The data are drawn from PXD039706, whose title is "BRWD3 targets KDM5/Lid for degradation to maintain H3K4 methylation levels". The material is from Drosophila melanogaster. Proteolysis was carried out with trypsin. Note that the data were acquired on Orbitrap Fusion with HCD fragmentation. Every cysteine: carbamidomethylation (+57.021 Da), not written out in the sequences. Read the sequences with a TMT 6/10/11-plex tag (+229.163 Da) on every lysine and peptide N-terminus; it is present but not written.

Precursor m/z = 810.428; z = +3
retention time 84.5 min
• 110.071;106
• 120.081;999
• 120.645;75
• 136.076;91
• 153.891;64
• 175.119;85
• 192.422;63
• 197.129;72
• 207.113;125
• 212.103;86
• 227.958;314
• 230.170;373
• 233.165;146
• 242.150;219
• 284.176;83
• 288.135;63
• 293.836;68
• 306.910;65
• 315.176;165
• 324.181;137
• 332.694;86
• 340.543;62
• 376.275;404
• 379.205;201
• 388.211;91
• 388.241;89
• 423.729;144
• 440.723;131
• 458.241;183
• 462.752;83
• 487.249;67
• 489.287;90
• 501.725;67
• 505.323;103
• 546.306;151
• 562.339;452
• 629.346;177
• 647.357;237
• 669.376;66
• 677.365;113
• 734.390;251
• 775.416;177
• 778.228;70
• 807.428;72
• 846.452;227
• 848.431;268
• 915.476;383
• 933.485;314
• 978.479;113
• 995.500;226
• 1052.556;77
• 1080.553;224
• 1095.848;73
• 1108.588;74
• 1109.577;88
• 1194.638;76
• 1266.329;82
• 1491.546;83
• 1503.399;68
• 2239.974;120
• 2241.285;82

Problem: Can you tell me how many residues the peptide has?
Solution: Length: 19 residues.

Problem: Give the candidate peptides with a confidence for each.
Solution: GTTGTQASFLQLFNGDGEK [confident, 99%]

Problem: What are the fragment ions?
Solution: 120.081 [F immonium], 230.170 [intact tag], 242.150 [internal LQ], 376.275 [y1], 388.241 [b2], 489.287 [b3], 505.323 [y2], 546.306 [b4], 562.339 [y3], 629.346 [b5-H2O], 647.357 [b5], 677.365 [y4], 734.390 [y5], 775.416 [b6], 846.452 [b7], 848.431 [y6], 915.476 [b8-H2O], 933.485 [b8], 978.479 [y7-NH3], 995.500 [y7], 1052.556 [a9], 1080.553 [b9], 1108.588 [y8]

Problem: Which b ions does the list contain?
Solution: b2, b3, b4, b5, b6, b7, b8 and b9.